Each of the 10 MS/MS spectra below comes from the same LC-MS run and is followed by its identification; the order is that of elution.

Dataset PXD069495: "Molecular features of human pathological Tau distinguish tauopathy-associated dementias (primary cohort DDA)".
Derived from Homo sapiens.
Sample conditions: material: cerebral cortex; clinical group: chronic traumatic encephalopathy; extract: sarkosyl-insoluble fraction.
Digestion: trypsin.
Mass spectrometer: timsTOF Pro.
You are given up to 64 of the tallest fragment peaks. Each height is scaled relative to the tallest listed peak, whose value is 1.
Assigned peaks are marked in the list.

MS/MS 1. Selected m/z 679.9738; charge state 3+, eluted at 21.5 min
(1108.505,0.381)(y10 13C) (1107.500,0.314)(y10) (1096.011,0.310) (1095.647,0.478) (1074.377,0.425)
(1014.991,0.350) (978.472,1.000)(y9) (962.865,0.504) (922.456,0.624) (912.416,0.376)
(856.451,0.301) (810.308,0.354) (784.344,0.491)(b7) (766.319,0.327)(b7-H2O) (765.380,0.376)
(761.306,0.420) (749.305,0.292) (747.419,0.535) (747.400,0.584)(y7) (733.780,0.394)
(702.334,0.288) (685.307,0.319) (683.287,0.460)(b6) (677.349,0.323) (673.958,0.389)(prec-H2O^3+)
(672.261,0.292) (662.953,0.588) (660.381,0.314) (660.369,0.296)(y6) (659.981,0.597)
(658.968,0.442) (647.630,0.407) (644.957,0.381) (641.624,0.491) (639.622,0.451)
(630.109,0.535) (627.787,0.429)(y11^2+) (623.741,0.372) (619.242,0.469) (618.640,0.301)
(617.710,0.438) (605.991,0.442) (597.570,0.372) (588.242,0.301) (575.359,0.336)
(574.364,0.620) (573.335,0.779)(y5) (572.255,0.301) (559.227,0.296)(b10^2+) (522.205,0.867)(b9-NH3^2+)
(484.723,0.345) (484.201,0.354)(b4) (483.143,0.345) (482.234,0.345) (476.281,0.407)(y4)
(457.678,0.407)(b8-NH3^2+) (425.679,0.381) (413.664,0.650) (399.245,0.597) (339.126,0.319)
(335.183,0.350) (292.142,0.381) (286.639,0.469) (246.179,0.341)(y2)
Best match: AM(+15.99)HQAQTM(+15.99)EGC(+71.04)SSPMVVK [0.99]
Modifications: oxidation on M2, oxidation on M8 and propionamide on C11 | Elemental formula: C81H136N24O29S4 | Explained intensity: 30% | Cleavages seen: 11 of 17 | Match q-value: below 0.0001

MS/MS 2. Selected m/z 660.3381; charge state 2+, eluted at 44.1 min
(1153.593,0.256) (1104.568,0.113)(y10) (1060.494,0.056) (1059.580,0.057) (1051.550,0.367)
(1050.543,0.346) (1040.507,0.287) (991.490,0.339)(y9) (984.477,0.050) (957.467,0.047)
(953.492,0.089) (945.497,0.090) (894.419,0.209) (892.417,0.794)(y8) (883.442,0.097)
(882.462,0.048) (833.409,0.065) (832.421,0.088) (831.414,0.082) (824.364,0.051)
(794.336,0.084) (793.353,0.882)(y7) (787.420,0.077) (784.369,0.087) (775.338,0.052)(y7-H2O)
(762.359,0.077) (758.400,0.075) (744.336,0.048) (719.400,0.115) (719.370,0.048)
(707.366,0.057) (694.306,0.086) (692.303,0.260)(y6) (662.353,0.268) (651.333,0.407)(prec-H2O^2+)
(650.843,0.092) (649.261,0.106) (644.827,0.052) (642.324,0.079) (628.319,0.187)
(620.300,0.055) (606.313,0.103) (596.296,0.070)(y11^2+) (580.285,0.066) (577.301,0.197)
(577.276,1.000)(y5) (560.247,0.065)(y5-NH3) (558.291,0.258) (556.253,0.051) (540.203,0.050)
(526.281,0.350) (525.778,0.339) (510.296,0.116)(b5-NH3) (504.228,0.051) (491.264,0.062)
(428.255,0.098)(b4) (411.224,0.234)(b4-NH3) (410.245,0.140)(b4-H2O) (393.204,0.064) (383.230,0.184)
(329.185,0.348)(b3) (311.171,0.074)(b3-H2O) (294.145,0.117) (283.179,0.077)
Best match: QSLVVTDPSSMR [0.99]
Modifications: none | Elemental formula: C54H94N16O20S | Explained intensity: 46% | Cleavages seen: 7 of 11 | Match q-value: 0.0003

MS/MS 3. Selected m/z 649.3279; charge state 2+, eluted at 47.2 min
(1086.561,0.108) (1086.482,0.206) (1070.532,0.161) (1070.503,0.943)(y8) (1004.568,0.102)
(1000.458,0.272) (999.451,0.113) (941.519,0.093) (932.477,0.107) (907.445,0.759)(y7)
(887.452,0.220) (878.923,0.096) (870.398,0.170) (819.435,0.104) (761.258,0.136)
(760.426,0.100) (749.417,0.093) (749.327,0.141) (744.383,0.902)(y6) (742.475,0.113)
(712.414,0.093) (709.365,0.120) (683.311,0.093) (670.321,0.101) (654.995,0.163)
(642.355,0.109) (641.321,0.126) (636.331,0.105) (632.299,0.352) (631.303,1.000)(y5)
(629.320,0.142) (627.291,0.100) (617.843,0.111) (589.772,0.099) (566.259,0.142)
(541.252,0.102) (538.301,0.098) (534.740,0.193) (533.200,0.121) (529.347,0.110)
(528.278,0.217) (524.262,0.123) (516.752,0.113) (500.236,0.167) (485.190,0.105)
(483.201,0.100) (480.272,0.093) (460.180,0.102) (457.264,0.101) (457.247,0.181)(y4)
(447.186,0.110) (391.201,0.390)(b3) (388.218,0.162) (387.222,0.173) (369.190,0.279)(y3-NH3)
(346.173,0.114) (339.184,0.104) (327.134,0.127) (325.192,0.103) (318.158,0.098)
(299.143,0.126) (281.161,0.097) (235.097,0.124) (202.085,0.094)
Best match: NIYYLC(+71.04)APNR [0.99]
Modifications: propionamide on C6 | Elemental formula: C58H88N16O16S | Explained intensity: 38% | Cleavages seen: 5 of 9 | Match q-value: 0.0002

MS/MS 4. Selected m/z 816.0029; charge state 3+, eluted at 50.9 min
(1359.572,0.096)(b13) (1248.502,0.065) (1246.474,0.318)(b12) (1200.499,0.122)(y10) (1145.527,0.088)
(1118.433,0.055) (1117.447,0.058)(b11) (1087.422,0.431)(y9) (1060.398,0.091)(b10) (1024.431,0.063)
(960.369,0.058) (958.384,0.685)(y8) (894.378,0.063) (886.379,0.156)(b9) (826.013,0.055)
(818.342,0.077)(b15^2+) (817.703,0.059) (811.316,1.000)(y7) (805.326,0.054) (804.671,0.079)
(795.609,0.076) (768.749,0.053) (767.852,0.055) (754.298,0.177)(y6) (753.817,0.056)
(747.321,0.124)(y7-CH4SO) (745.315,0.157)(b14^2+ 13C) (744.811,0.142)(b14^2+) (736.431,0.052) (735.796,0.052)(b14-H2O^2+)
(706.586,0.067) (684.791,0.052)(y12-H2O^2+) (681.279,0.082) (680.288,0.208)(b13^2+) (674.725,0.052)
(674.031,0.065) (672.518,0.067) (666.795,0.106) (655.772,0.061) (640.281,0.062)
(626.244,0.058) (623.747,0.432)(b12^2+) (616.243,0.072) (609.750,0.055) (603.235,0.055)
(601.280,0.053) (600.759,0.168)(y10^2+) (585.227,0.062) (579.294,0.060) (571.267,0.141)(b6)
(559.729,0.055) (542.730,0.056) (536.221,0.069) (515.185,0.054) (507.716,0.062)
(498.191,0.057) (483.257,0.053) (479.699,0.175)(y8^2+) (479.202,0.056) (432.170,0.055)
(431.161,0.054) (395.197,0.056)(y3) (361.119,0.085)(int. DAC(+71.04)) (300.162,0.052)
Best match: GGGVHYEDAC(+71.04)GELEFGDDETM(+15.99)K [0.90]
Modifications: propionamide on C10 and oxidation on M21 | Elemental formula: C101H148N26O41S2 | Explained intensity: 66% | Cleavages seen: 10 of 21 | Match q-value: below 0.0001

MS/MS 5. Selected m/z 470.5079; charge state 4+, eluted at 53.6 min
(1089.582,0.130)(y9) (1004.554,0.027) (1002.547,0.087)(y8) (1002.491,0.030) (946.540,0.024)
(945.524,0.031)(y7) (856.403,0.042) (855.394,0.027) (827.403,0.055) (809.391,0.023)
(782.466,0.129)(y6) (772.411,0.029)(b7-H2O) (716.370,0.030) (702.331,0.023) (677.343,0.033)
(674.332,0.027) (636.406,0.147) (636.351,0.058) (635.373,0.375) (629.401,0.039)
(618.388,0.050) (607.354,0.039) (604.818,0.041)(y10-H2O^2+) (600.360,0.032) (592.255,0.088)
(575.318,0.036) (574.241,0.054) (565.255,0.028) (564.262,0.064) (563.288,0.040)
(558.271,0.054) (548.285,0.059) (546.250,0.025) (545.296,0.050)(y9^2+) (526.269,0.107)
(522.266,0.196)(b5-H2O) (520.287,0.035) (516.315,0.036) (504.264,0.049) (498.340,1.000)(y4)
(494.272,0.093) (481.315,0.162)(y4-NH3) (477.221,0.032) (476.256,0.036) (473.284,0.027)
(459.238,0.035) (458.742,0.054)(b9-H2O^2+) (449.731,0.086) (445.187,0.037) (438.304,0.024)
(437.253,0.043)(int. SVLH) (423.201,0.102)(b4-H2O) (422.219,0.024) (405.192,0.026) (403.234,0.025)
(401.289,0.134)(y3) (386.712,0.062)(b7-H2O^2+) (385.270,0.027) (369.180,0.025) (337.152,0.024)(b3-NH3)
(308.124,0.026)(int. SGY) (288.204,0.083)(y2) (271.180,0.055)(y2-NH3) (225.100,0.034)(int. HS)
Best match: QPQSVLHSGYFHPLLR [0.90]
Modifications: none | Elemental formula: C87H131N25O22 | Explained intensity: 52% | Cleavages seen: 7 of 15 | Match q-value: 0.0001

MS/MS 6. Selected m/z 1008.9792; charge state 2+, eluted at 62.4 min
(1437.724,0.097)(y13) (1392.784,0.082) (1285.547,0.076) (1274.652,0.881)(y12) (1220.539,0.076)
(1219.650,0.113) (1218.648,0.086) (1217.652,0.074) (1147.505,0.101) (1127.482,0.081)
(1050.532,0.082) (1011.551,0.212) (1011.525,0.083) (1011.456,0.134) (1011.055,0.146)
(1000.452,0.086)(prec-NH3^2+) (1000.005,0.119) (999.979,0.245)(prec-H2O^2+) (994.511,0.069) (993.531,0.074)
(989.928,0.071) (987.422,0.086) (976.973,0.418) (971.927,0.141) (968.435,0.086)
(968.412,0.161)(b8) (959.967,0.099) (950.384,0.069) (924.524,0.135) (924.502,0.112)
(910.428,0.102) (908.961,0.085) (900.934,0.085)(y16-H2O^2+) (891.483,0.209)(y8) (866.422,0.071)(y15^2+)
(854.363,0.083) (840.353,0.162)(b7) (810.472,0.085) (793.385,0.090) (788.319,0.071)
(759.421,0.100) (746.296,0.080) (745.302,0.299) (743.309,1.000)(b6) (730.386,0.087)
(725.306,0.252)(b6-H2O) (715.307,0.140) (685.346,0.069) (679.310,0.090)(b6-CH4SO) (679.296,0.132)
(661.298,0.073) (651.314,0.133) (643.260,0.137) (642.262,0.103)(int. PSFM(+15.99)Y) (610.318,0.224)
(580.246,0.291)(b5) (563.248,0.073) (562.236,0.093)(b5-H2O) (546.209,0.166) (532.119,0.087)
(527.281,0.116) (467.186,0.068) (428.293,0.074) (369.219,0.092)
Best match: TPSFM(+15.99)YPQGTASSQMVLR [0.90]
Modifications: oxidation on M5 | Elemental formula: C87H137N23O28S2 | Explained intensity: 41% | Cleavages seen: 6 of 17 | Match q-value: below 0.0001

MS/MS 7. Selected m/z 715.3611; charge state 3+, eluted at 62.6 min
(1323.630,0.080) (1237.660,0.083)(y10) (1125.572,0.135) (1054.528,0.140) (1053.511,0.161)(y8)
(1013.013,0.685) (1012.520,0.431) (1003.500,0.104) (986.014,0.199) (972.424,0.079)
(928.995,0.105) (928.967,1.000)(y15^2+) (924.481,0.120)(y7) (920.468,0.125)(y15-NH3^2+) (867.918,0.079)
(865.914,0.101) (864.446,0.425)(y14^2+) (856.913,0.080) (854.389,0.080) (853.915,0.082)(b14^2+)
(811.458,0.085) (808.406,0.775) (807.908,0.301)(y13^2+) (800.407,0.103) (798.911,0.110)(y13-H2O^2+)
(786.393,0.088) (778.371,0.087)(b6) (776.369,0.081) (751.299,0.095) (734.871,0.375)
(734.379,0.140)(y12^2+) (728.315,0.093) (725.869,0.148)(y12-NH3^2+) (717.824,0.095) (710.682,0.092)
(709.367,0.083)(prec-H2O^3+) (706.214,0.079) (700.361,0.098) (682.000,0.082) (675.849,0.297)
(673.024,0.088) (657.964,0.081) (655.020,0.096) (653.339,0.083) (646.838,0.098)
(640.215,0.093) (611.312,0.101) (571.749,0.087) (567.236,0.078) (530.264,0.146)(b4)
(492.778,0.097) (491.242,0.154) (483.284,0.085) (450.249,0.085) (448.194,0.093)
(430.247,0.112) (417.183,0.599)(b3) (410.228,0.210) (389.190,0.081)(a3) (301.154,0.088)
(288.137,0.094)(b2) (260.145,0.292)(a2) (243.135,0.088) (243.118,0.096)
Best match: C(+71.04)LELFTELAEDKENYKK [0.99]
Modifications: propionamide on C1 | Elemental formula: C95H150N22O32S | Explained intensity: 38% | Cleavages seen: 9 of 16 | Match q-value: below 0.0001

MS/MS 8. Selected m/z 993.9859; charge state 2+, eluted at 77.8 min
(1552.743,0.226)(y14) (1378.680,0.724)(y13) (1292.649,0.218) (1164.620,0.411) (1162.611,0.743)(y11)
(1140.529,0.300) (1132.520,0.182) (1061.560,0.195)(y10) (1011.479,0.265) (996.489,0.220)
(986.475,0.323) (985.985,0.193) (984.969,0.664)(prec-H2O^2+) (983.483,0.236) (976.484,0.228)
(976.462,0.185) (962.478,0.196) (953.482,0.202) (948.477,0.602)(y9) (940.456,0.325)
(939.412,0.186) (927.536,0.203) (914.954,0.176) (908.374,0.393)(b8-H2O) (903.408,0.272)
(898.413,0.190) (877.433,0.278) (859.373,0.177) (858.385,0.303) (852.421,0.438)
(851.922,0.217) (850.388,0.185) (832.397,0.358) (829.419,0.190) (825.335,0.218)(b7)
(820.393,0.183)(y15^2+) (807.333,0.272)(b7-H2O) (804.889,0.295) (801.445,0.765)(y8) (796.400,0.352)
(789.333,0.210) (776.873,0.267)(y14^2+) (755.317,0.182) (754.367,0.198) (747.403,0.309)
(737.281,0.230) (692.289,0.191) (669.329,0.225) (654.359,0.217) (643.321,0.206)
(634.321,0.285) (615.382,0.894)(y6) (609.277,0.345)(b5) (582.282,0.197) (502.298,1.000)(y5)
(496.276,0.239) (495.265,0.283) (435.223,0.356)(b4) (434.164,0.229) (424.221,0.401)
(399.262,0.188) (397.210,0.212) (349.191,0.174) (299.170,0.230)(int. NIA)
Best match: FSLSC(+71.04)SETLM(+15.99)GELGNIAK [0.99]
Modifications: propionamide on C5 and oxidation on M10 | Elemental formula: C84H139N21O30S2 | Explained intensity: 41% | Cleavages seen: 9 of 17 | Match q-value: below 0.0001

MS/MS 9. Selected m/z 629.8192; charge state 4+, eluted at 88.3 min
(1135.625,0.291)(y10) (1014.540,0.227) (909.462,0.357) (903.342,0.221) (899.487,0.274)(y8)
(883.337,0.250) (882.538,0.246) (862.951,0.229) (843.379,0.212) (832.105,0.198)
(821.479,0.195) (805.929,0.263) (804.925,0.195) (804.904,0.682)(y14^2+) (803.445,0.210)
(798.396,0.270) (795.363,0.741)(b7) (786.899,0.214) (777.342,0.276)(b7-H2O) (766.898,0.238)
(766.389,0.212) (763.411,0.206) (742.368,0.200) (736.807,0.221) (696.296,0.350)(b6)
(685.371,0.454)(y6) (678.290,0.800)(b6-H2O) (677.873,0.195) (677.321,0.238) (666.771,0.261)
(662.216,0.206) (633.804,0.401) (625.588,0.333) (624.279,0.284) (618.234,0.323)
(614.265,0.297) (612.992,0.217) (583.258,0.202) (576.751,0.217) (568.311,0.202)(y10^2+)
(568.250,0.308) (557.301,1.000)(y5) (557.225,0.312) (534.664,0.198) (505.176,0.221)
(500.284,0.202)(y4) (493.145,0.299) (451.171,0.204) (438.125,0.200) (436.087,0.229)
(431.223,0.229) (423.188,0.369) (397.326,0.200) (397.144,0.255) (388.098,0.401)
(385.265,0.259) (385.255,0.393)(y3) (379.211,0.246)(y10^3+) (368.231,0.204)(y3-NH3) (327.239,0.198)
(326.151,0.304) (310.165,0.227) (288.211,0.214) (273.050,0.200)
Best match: EDVHSQVIC(+71.04)EVAHVTLQGDPLR [0.90]
Modifications: propionamide on C9 | Elemental formula: C107H174N32O36S | Explained intensity: 33% | Cleavages seen: 9 of 21 | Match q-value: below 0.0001

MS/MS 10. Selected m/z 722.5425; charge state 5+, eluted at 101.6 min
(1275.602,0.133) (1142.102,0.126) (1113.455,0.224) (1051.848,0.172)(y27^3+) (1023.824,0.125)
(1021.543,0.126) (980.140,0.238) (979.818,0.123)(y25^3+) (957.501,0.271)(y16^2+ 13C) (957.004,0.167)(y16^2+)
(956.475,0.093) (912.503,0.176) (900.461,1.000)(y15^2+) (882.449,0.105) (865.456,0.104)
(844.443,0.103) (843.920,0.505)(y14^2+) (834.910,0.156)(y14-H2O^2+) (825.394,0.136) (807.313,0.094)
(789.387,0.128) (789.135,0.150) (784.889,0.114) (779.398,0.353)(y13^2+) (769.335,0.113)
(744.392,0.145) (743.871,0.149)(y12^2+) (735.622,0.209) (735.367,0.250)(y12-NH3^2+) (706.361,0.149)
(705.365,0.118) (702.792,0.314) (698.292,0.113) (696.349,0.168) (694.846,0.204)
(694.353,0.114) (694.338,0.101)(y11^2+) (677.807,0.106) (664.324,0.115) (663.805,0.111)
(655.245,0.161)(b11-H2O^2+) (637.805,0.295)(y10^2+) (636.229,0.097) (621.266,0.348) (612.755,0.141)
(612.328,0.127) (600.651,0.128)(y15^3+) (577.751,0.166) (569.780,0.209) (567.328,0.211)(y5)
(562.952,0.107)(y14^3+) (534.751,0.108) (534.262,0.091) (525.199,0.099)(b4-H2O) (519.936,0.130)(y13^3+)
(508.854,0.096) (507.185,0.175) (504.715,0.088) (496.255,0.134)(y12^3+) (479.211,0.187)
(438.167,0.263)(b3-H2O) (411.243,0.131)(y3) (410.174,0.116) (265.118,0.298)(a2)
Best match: EYYSEADASHC(+71.04)IQQILEAVLHC(+71.04)HQMGVVHR [0.90]
Modifications: propionamide on C11 and propionamide on C22 | Elemental formula: C155H238N46O48S3 | Explained intensity: 46% | Cleavages seen: 11 of 29 | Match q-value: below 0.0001